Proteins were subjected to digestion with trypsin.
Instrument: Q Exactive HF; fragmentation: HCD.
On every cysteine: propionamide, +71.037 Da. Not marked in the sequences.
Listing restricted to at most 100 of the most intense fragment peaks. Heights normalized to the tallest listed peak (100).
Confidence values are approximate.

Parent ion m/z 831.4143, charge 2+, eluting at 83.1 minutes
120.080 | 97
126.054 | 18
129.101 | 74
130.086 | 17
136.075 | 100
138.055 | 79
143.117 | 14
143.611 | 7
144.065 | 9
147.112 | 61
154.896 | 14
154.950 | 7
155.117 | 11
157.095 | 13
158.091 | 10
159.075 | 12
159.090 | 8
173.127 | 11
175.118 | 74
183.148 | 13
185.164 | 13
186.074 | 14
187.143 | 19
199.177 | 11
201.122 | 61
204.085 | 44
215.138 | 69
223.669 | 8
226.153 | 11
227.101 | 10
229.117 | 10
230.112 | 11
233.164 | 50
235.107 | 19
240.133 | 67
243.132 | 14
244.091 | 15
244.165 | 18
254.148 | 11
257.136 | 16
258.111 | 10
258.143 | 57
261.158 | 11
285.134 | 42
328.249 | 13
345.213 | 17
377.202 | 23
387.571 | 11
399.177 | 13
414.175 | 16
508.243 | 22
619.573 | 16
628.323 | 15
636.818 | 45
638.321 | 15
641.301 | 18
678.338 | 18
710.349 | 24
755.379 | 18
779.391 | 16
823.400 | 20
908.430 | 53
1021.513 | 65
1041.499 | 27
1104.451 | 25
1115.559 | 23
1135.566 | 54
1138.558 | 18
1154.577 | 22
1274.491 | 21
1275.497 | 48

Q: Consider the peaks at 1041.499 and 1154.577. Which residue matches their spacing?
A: It works out to 113.078, which fits leucine or isoleucine (L/I) (residue mass 113.084).

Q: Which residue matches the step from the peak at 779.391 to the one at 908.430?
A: That is a gap of 129.039, so it matches glutamate (E) (residue mass 129.043).

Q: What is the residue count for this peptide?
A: It contains 14 residues.

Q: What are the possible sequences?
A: LEFHNIETGIMTEK (prob. 99%)

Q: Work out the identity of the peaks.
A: immonium F (120.08), y1-H2O (129.10), y1-NH3 (130.09), y1 (147.11), a2 (215.14), b2 (243.13), y2-H2O (258.14), y3 (377.20), internal FHN (399.18), internal EFH (414.18), y4 (508.24), y11 2+ (636.82), b5 (641.30), y6 (678.34), y12 2+ (710.35), y7 (779.39), y8 (908.43), y9 (1021.51), b9 (1041.50), y10 (1135.57), b10 (1154.58)

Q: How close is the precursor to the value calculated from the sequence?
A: Theory gives m/z 831.4138; the error is then +0.6 ppm.